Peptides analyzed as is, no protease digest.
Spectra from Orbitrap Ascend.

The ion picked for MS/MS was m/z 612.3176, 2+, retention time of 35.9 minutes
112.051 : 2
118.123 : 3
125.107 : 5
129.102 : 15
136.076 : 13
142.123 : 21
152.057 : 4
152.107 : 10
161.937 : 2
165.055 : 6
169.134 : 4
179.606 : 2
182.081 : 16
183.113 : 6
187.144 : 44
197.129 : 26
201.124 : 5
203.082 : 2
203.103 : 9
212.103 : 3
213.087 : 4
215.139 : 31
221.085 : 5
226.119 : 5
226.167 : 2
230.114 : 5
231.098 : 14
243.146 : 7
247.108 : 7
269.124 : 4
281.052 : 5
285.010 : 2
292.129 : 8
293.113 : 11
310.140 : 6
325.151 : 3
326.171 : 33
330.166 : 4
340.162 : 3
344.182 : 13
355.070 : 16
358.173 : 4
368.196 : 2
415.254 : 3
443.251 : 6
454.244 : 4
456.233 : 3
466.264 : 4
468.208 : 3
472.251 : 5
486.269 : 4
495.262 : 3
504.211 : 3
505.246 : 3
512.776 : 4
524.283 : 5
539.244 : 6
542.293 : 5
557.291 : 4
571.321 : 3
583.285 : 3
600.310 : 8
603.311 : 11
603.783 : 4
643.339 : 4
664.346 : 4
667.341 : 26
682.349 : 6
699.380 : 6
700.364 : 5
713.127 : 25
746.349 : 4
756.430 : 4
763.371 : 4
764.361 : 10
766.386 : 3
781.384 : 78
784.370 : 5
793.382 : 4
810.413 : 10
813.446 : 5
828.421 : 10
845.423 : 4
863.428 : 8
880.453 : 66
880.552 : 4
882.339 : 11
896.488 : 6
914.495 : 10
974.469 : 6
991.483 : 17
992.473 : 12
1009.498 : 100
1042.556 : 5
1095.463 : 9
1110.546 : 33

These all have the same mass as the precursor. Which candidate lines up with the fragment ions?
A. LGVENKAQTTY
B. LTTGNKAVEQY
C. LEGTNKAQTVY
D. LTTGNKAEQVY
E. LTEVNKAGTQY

Choice E (LTEVNKAGTQY).

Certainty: confident, 99%
Explained peaks: imm Y = 136.076, y1 = 182.081, a2 = 187.144, b2-H2O = 197.129, internal-TE-CO = 203.103, internal-TQ-H2O = 212.103, internal-TE-H2O = 213.087, b2 = 215.139, internal-TQ = 230.114, internal-TE = 231.098, internal-NK = 243.146, y2-H2O = 292.129, y2-NH3 = 293.113, y2 = 310.140, b3-H2O = 326.171, internal-TEV = 330.166, b3 = 344.182, internal-AGTQ = 358.173, a4 = 415.254, b4 = 443.251, y4 = 468.208, y9^2 = 505.246, b10-H2O^2 = 512.776, y5 = 539.244, b5 = 557.291, precursor-H2O^2 = 603.311, y6 = 667.341, b7 = 756.430, y7-H2O = 763.371, y7-NH3 = 764.361, y7 = 781.384, b8 = 813.446, y8-NH3 = 863.428, y8 = 880.453, b9-H2O = 896.488, b9 = 914.495, y9-H2O = 991.483, y9-NH3 = 992.473, y9 = 1009.498, b10 = 1042.556, y10 = 1110.546